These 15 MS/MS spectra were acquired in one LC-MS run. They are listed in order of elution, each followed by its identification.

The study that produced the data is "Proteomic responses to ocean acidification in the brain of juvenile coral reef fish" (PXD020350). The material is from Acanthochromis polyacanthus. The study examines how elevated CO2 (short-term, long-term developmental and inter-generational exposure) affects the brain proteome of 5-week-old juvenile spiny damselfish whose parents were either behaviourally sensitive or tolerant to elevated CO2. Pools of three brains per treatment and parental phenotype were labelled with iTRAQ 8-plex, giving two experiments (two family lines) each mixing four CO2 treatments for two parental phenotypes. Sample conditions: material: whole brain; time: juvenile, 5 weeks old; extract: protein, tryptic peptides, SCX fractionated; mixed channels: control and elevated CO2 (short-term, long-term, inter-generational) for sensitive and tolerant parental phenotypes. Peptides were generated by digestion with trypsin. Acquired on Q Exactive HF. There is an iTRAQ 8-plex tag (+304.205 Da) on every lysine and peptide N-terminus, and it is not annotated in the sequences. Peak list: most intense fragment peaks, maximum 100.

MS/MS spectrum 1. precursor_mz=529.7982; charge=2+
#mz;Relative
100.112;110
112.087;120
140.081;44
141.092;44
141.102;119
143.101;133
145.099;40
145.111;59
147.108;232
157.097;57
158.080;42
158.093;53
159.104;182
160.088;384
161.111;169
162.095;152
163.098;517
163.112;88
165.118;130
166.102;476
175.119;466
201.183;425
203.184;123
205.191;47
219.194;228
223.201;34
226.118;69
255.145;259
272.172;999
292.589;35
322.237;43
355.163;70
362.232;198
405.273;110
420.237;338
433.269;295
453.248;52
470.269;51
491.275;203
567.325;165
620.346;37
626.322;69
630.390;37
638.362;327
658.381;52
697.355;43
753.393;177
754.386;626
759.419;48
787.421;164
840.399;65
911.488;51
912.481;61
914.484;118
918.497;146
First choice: GAPQEPR
Chance of being right: 0.98
Backbone bonds with an ion: 5 of 6
Organism: Acanthochromis polyacanthus
Precursor neutral mass: 1057.582 Da
Assignments: imm(R-NH3) at 112.087, y1-NH3 at 158.093, y1 at 175.119, y2-NH3 at 255.145, y2 at 272.172, b1 at 362.232, a2 at 405.273, b2 at 433.269, y5 at 626.322, b4 at 658.381, y6 at 697.355, b5 at 787.421

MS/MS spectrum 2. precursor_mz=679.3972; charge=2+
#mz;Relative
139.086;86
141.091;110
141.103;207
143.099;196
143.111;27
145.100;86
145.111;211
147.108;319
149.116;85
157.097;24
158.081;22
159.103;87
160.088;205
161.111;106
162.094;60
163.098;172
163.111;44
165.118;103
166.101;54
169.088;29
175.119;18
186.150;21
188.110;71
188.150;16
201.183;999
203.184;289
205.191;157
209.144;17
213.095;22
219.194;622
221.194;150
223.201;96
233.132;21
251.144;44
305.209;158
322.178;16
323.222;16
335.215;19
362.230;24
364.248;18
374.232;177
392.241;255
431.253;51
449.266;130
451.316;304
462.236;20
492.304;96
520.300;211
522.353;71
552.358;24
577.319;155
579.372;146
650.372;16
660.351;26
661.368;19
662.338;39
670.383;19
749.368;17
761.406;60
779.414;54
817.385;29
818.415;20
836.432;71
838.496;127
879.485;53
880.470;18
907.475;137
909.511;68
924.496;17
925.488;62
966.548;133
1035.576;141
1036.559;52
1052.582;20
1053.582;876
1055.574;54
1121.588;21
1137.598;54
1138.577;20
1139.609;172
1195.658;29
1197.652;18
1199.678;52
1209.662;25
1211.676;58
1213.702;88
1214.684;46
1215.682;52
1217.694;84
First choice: SGAGTTGAK
Chance of being right: 0.99
Backbone bonds with an ion: 7 of 8
Organism: Acanthochromis polyacanthus
Precursor neutral mass: 1356.780 Da
Assignments: tag ion at 305.209, a1 at 364.248, b1 at 392.241, b2-H2O at 431.253, b2 at 449.266, y1 at 451.316, a3 at 492.304, b3 at 520.300, y2 at 522.353, b4 at 577.319, y3 at 579.372, b5-H2O at 660.351, prec-H2O^2 at 670.383, b6-H2O at 761.406, b6 at 779.414, b7-H2O at 818.415, b7 at 836.432, y6 at 838.496, b8 at 907.475, y8 at 966.548

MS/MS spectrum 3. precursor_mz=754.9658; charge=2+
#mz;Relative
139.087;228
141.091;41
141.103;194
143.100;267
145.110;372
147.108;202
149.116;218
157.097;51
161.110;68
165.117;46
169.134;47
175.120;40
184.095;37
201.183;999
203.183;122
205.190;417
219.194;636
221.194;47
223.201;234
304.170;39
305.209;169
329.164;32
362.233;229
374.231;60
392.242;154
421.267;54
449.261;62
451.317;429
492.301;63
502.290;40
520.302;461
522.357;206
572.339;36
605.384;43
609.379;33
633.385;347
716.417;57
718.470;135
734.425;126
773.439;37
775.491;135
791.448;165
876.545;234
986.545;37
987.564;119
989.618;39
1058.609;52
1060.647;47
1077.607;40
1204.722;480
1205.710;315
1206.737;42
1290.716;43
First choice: GSAITGPVAK
Chance of being right: 0.99
Backbone bonds with an ion: 8 of 9
Precursor neutral mass: 1507.917 Da
Assignments: tag ion at 305.209, b1 at 362.233, a2 at 421.267, b2 at 449.261, y1 at 451.317, a3 at 492.301, b3-H2O at 502.290, b3 at 520.302, y2 at 522.357, a4 at 605.384, b4 at 633.385, b5-H2O at 716.417, y4 at 718.470, b5 at 734.425, b6-H2O at 773.439, y5 at 775.491, b6 at 791.448, y6 at 876.545, b8 at 987.564, y7 at 989.618, b9 at 1058.609, y8 at 1060.647

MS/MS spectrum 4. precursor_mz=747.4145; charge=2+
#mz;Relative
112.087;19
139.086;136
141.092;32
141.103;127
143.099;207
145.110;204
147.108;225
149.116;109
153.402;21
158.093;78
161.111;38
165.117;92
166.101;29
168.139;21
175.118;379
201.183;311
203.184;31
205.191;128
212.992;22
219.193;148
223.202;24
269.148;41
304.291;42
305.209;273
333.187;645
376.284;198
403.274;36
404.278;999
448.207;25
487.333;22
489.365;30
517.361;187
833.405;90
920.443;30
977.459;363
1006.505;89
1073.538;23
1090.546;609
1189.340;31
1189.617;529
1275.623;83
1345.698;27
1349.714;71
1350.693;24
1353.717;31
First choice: VIGSGTNLDSAR
Chance of being right: 0.99
Backbone bonds with an ion: 7 of 11
Precursor neutral mass: 1492.814 Da
Assignments: imm(R-NH3) at 112.087, y1-NH3 at 158.093, y1 at 175.118, tag ion at 305.209, y3 at 333.187, a1 at 376.284, b1 at 404.278, y4 at 448.207, a2 at 489.365, b2 at 517.361, y8 at 833.405, y9 at 920.443, y10 at 977.459, y11 at 1090.546

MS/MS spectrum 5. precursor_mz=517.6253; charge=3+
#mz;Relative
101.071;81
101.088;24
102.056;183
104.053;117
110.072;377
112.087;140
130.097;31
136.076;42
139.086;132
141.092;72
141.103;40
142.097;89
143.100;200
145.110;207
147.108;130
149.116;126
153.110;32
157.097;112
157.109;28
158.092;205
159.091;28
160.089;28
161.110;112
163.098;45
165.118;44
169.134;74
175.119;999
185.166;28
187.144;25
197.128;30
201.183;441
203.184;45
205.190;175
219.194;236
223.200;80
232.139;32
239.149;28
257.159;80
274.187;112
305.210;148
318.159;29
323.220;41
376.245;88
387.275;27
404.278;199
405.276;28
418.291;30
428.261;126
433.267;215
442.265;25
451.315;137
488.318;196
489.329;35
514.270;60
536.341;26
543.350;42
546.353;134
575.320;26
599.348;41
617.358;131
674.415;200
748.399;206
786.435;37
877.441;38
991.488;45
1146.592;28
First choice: VRNEMETLVR
Chance of being right: 0.99
Backbone bonds with an ion: 9 of 9
Organism: Acanthochromis polyacanthus
Precursor neutral mass: 1549.854 Da
Assignments: imm(E) at 102.056, imm(M) at 104.053, imm(R-NH3) at 112.087, y1-H2O at 157.109, y1-NH3 at 158.092, y1 at 175.119, y2-NH3 at 257.159, y2 at 274.187, tag ion at 305.210, y3 at 387.275, b1 at 404.278, y4 at 488.318, b2-NH3 at 543.350, y5-H2O at 599.348, y5 at 617.358, b3 at 674.415, y6 at 748.399, b4-NH3 at 786.435, y7 at 877.441, y8 at 991.488, b7-H2O at 1146.592

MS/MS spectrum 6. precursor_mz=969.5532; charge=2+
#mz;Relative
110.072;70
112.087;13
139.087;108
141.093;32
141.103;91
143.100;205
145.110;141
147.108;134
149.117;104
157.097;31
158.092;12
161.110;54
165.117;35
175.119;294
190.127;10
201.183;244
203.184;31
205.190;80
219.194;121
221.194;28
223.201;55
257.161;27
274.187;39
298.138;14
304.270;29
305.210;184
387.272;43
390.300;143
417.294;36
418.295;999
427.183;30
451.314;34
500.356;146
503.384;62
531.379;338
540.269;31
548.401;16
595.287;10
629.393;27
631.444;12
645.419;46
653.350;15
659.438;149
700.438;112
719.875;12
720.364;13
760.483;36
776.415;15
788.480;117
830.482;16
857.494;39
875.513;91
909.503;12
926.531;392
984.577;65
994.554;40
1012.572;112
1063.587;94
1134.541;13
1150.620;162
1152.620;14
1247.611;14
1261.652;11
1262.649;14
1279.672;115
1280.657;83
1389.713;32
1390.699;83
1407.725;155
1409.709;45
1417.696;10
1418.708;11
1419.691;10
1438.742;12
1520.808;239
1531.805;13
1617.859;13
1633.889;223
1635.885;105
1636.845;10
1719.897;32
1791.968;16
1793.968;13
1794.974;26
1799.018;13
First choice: LIQESHPEAELIVR
Chance of being right: 0.99
Backbone bonds with an ion: 12 of 13
Organism: Acanthochromis polyacanthus
Precursor neutral mass: 1937.092 Da
Assignments: imm(H) at 110.072, imm(R-NH3) at 112.087, y1-NH3 at 158.092, y1 at 175.119, y2-NH3 at 257.161, y2 at 274.187, internal PEA at 298.138, tag ion at 305.210, y3 at 387.272, a1 at 390.300, b1 at 418.295, internal PEAE at 427.183, y4 at 500.356, a2 at 503.384, b2 at 531.379, internal PEAEL at 540.269, y5 at 629.393, a3 at 631.444, internal PEAELI at 653.350, b3 at 659.438, y6 at 700.438, b10^2 at 719.875, a4 at 760.483, b11^2 at 776.415, b4 at 788.480, b5-H2O at 857.494, b5 at 875.513, y8-NH3 at 909.503, y8 at 926.531, a6 at 984.577, b6-H2O at 994.554, b6 at 1012.572, y9 at 1063.587, y10 at 1150.620, y11-H2O at 1261.652, y11-NH3 at 1262.649, y11 at 1279.672, y12-H2O at 1389.713, y12-NH3 at 1390.699, y12 at 1407.725, b10 at 1438.742, y13 at 1520.808

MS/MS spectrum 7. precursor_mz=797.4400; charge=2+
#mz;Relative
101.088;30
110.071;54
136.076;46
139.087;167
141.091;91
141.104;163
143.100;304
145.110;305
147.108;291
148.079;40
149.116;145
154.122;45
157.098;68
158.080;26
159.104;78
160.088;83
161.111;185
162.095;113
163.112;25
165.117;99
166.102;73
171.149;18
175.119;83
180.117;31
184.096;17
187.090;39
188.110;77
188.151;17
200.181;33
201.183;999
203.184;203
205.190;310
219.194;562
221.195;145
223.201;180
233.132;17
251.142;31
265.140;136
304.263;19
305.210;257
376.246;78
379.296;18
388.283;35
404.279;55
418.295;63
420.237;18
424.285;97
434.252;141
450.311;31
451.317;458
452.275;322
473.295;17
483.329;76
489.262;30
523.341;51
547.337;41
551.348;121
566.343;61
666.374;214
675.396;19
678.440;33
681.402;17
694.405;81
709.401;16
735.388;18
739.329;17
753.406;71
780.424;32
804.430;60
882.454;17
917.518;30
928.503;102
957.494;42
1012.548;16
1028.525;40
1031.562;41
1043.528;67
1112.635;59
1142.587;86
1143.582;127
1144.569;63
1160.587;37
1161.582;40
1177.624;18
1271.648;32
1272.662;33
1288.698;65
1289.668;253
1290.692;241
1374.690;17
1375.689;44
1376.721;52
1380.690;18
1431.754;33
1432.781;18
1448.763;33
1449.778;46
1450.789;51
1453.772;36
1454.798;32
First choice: FVDSFGADK
Chance of being right: 0.99
Backbone bonds with an ion: 8 of 8
Precursor neutral mass: 1592.865 Da
Assignments: tag ion at 305.210, a1 at 424.285, y1 at 451.317, b1 at 452.275, b2 at 551.348, y2 at 566.343, b3 at 666.374, y4 at 694.405, b4-H2O at 735.388, b4 at 753.406, y6 at 928.503, b6 at 957.494, b7 at 1028.525, y7 at 1043.528, y8 at 1142.587

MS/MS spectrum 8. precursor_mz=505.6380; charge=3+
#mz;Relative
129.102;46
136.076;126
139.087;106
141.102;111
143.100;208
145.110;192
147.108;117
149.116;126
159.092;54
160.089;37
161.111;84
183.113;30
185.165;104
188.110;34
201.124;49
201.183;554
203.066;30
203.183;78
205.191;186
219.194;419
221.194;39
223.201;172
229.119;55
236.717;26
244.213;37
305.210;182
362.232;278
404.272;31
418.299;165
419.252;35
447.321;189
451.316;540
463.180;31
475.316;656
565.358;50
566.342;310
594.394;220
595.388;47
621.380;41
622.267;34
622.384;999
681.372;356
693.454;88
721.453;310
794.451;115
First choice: GLFVIDDK
Chance of being right: 0.99
Backbone bonds with an ion: 7 of 7
Organism: Acanthochromis polyacanthus
Precursor neutral mass: 1513.892 Da
Assignments: internal ID-CO at 201.124, internal ID at 229.119, tag ion at 305.210, b1 at 362.232, a2 at 447.321, y1 at 451.316, b2 at 475.316, y2 at 566.342, a3 at 594.394, b3 at 622.384, y3 at 681.372, a4 at 693.454, b4 at 721.453, y4 at 794.451

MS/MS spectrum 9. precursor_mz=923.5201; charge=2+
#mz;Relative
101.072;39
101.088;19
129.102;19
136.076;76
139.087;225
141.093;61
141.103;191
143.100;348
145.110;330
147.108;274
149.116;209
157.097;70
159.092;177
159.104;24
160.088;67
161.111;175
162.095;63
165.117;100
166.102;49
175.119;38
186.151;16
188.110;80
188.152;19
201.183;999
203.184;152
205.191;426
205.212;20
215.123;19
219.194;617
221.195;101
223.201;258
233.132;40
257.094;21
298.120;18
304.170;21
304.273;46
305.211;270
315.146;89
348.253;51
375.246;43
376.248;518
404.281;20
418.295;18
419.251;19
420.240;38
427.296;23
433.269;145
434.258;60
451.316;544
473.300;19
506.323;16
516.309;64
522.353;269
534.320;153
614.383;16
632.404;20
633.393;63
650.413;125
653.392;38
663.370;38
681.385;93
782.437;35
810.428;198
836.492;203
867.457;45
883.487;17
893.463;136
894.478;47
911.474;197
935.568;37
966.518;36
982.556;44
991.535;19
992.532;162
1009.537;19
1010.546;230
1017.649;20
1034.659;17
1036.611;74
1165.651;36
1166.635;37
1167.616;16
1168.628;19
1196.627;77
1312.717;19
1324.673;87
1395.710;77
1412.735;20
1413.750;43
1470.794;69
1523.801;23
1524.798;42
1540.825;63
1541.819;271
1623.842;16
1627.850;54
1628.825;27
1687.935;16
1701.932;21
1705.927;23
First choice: AGTFETVWQAK
Chance of being right: 0.99
Backbone bonds with an ion: 10 of 10
Organism: Acanthochromis polyacanthus
Precursor neutral mass: 1845.026 Da
Assignments: imm(Q) at 101.072, imm(W) at 159.092, tag ion at 305.211, a1 at 348.253, b1 at 376.248, b2 at 433.269, y1 at 451.316, a3 at 506.323, b3-H2O at 516.309, y2 at 522.353, b3 at 534.320, y3-H2O at 632.404, y3-NH3 at 633.393, y3 at 650.413, a4 at 653.392, b4-H2O at 663.370, b4 at 681.385, a5 at 782.437, b5 at 810.428, y4 at 836.492, b6-H2O at 893.463, b6 at 911.474, y5 at 935.568, b7-H2O at 992.532, b7 at 1010.546, y6 at 1036.611, y7 at 1165.651, a8 at 1168.628, b8 at 1196.627, y8 at 1312.717, b9 at 1324.673, b10 at 1395.710, y9 at 1413.750, y10 at 1470.794

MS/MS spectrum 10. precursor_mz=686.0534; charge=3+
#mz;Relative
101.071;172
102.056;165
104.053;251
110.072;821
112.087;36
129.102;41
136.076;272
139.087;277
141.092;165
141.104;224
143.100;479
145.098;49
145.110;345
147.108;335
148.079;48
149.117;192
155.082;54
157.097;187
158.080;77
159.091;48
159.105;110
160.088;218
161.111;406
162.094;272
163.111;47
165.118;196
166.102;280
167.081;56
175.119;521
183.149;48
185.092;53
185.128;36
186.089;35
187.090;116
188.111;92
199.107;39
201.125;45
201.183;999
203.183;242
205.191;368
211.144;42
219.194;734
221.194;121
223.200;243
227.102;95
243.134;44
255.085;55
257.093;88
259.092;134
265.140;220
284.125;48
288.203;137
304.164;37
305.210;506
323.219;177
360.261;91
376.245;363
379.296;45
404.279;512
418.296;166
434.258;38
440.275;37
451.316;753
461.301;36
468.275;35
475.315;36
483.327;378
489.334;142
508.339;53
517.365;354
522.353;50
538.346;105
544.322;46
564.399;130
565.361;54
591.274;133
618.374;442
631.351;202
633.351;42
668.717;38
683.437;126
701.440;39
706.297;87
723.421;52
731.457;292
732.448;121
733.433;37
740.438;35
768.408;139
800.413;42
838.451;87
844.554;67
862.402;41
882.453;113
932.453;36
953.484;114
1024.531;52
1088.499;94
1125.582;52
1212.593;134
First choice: ALELISTAANHSNAAIR
Chance of being right: 0.99
Backbone bonds with an ion: 14 of 16
Organism: Acanthochromis polyacanthus
Precursor neutral mass: 2055.138 Da
Assignments: imm(E) at 102.056, imm(H) at 110.072, imm(R-NH3) at 112.087, y1 at 175.119, y2 at 288.203, tag ion at 305.210, b1 at 376.245, b2 at 489.334, y5 at 544.322, b3 at 618.374, y6 at 631.351, b4 at 731.457, y7 at 768.408, b5 at 844.554, y8 at 882.453, y9 at 953.484, y10 at 1024.531, y11 at 1125.582, y12 at 1212.593

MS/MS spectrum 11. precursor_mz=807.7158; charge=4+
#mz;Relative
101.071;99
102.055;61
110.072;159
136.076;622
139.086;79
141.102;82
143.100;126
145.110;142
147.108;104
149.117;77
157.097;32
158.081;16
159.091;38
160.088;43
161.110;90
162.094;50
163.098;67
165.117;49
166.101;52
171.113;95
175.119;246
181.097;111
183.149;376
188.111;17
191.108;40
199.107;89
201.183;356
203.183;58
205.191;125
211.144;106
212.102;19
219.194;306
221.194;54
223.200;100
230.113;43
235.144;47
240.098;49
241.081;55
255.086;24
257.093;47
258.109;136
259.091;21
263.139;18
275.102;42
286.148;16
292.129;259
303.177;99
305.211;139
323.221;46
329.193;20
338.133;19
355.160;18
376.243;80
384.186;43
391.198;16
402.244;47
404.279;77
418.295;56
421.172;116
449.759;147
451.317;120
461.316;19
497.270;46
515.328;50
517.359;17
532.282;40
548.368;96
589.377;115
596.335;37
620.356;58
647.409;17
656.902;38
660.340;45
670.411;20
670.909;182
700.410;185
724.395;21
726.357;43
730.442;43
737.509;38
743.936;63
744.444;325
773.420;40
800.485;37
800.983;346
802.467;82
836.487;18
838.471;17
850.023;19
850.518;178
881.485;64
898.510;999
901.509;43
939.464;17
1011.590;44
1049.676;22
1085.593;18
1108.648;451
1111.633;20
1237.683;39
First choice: KLAQQYFLVYQEPIPTGQLVQR
Chance of being right: 0.99
Backbone bonds with an ion: 16 of 21
Organism: Acanthochromis polyacanthus
Precursor neutral mass: 3226.834 Da
Assignments: imm(Q) at 101.071, imm(E) at 102.055, imm(Y) at 136.076, internal PT-CO at 171.113, y1 at 175.119, internal PT-H2O at 181.097, internal PI-CO at 183.149, internal PT at 199.107, internal PI at 211.144, internal QE-CO at 230.113, internal VY-CO at 235.144, internal QE-H2O at 240.098, internal QE at 258.109, internal VY at 263.139, y2-NH3 at 286.148, internal QY at 292.129, y2 at 303.177, tag ion at 305.211, internal QEP at 355.160, internal PTGQ at 384.186, internal VYQ at 391.198, y3 at 402.244, internal YQE at 421.172, y8^2 at 449.759, b3^2 at 461.316, internal PTGQL at 497.270, y4 at 515.328, b5^2 at 589.377, internal PTGQLV at 596.335, b6^2 at 670.909, y6 at 700.410, b1 at 737.509, b7^2 at 744.444, b8^2 at 800.983, b9^2 at 850.518, y8-NH3 at 881.485, y8 at 898.510, y9 at 1011.590, y10 at 1108.648, y11 at 1237.683

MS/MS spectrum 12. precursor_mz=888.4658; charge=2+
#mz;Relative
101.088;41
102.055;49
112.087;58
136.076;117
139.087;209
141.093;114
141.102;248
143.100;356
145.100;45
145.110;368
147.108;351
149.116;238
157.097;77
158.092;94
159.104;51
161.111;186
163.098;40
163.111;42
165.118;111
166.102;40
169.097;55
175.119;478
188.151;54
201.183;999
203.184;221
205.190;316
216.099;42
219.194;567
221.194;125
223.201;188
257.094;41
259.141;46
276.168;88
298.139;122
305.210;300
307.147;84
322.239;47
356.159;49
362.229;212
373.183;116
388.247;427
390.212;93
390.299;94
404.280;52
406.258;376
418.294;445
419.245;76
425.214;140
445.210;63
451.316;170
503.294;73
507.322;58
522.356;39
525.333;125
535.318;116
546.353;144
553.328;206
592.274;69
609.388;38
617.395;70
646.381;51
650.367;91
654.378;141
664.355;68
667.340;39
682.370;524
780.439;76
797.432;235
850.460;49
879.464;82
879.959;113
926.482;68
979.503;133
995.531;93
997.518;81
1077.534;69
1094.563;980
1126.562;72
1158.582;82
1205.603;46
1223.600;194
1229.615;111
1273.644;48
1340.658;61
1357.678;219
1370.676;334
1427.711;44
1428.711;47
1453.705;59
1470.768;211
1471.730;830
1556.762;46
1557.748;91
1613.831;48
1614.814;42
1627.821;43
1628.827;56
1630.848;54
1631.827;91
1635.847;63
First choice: TFEPAEFFINTR
Chance of being right: 0.99
Backbone bonds with an ion: 11 of 11
Organism: Acanthochromis polyacanthus
Precursor neutral mass: 1774.917 Da
Assignments: imm(E) at 102.055, imm(R-NH3) at 112.087, y1-NH3 at 158.092, y1 at 175.119, y2-NH3 at 259.141, y2 at 276.168, internal EPA at 298.139, tag ion at 305.210, y3-NH3 at 373.183, y3 at 390.212, b1 at 406.258, internal FEPA at 445.210, y4 at 503.294, a2 at 525.333, b2-H2O at 535.318, b2 at 553.328, internal PAEFF at 592.274, y5 at 650.367, a3 at 654.378, b3-H2O at 664.355, b3 at 682.370, y6 at 797.432, b5 at 850.460, prec-H2O^2 at 879.464, prec-NH3^2 at 879.959, y7 at 926.482, b6 at 979.503, y8 at 997.518, y9-NH3 at 1077.534, y9 at 1094.563, b7 at 1126.562, y10-H2O at 1205.603, y10 at 1223.600, b8 at 1273.644, y11 at 1370.676

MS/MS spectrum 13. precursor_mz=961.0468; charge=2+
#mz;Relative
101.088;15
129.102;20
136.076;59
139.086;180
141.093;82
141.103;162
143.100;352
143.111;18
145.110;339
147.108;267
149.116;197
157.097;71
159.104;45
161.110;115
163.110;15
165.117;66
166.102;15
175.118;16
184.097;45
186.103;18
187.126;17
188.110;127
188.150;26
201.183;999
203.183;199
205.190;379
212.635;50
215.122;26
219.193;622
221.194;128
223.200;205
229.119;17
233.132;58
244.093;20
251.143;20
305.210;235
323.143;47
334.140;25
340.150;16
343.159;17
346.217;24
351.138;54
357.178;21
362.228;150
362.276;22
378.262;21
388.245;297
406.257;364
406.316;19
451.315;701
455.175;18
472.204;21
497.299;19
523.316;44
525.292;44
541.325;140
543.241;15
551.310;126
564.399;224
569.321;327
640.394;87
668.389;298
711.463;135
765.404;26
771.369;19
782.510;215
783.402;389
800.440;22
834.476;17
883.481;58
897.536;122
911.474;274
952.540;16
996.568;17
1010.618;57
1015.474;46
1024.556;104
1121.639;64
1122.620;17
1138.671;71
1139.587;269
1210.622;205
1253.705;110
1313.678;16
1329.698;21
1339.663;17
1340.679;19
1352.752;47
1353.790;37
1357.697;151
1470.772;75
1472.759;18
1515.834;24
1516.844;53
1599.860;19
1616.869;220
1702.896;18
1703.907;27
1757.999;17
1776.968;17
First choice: TYVDQLDAFLK
Chance of being right: 0.99
Backbone bonds with an ion: 10 of 10
Organism: Acanthochromis polyacanthus
Precursor neutral mass: 1920.079 Da
Assignments: imm(Y) at 136.076, tag ion at 305.210, internal DAF at 334.140, internal VDQ at 343.159, internal DQL at 357.178, a1 at 378.262, b1 at 406.257, y1 at 451.315, internal DQLD at 472.204, y6-NH3^2 at 497.299, a2 at 541.325, b2-H2O at 551.310, y2 at 564.399, b2 at 569.321, a3 at 640.394, b3 at 668.389, y3 at 711.463, b4-H2O at 765.404, y4 at 782.510, a5 at 883.481, y5 at 897.536, b5 at 911.474, prec-NH3^2 at 952.540, a6 at 996.568, y6 at 1010.618, b6 at 1024.556, y7-NH3 at 1121.639, y7 at 1138.671, b7 at 1139.587, b8 at 1210.622, y8 at 1253.705, a9 at 1329.698, b9-H2O at 1339.663, b9-NH3 at 1340.679, y9 at 1352.752, b9 at 1357.697, b10 at 1470.772, y10 at 1515.834

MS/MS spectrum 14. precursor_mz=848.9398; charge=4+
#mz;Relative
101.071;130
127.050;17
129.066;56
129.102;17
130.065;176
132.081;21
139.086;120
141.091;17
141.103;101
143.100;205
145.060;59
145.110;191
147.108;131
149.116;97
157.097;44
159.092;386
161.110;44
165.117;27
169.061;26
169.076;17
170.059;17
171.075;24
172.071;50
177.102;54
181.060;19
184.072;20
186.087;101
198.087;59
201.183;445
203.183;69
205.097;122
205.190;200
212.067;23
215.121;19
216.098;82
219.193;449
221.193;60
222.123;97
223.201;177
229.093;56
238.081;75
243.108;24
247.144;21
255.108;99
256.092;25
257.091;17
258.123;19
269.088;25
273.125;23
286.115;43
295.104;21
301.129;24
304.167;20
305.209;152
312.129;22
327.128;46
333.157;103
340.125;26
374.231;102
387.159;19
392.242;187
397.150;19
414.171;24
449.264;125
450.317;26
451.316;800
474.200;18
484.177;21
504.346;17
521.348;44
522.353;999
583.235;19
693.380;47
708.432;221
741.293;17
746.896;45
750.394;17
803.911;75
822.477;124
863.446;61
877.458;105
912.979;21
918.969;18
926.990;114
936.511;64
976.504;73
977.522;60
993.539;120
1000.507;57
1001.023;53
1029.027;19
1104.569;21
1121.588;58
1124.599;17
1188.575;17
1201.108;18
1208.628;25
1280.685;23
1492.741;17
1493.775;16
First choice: SGPFGQVFRPDNFVFGQSGAGNNWAK
Chance of being right: 0.99
Backbone bonds with an ion: 21 of 25
Precursor neutral mass: 3391.730 Da
Assignments: imm(Q) at 101.071, internal SG-H2O at 127.050, internal GA at 129.066, internal SG at 145.060, imm(W) at 159.092, internal GN at 172.071, internal FG-CO at 177.102, internal GQ at 186.087, internal QS-H2O at 198.087, internal FG at 205.097, internal QS at 216.098, internal NN at 229.093, internal AGN at 243.108, internal VF at 247.144, internal WA at 258.123, internal GNN at 286.115, internal NW at 301.129, tag ion at 305.209, internal PDN at 327.128, b1 at 392.242, b2 at 449.264, y1 at 451.316, y2-H2O at 504.346, y2 at 522.353, b4 at 693.380, y3 at 708.432, b11^2 at 746.896, b5 at 750.394, b12^2 at 803.911, y4 at 822.477, b13^2 at 877.458, b14^2 at 926.990, y5 at 936.511, y6-NH3 at 976.504, b7 at 977.522, y6 at 993.539, b15^2 at 1000.507, b16^2 at 1029.027, y8-NH3 at 1104.569, y8 at 1121.588, b8 at 1124.599, y9 at 1208.628, b9 at 1280.685, y25-NH3^2 at 1492.741

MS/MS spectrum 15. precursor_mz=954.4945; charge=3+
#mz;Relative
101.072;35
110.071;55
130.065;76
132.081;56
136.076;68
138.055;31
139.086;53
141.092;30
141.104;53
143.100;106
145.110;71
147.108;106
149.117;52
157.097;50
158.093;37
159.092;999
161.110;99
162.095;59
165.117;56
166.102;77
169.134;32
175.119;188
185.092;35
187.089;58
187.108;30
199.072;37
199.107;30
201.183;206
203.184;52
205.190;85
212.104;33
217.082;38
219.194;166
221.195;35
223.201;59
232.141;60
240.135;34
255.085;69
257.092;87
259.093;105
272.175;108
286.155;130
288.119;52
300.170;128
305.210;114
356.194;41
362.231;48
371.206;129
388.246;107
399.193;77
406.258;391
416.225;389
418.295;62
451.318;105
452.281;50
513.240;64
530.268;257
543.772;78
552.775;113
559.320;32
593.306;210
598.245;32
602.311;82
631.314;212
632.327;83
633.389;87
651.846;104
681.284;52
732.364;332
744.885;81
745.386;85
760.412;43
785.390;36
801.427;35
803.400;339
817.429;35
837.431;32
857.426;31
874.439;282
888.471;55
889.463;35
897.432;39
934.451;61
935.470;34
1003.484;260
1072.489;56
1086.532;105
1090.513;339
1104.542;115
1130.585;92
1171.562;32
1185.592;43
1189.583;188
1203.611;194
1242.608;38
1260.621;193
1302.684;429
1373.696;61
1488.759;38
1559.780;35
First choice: TPEQGADTVVWLAVSEAATTNPSGR
Chance of being right: 0.99
Backbone bonds with an ion: 19 of 24
Organism: Acanthochromis polyacanthus
Precursor neutral mass: 2860.462 Da
Assignments: imm(Q) at 101.072, internal PS-CO at 157.097, y1-NH3 at 158.093, imm(W) at 159.092, y1 at 175.119, internal PS at 185.092, internal VS at 187.108, internal DT-H2O at 199.072, internal NP at 212.104, internal DT at 217.082, y2 at 232.141, internal WL-CO at 272.175, internal VW at 286.155, internal ADT at 288.119, internal WL at 300.170, tag ion at 305.210, internal WLA at 371.206, y4-NH3 at 399.193, b1 at 406.258, y4 at 416.225, y5-NH3 at 513.240, y5 at 530.268, internal PEQGAD at 598.245, y6 at 631.314, y7 at 732.364, b4 at 760.412, y8-H2O at 785.390, y8 at 803.400, b5 at 817.429, y9 at 874.439, b6 at 888.471, y11-H2O at 1072.489, b8-H2O at 1086.532, y11 at 1090.513, b8 at 1104.542, y12-H2O at 1171.562, b9-H2O at 1185.592, y12 at 1189.583, b9 at 1203.611, y13-H2O at 1242.608, y13 at 1260.621, b10 at 1302.684, y14 at 1373.696, b11 at 1488.759, y15 at 1559.780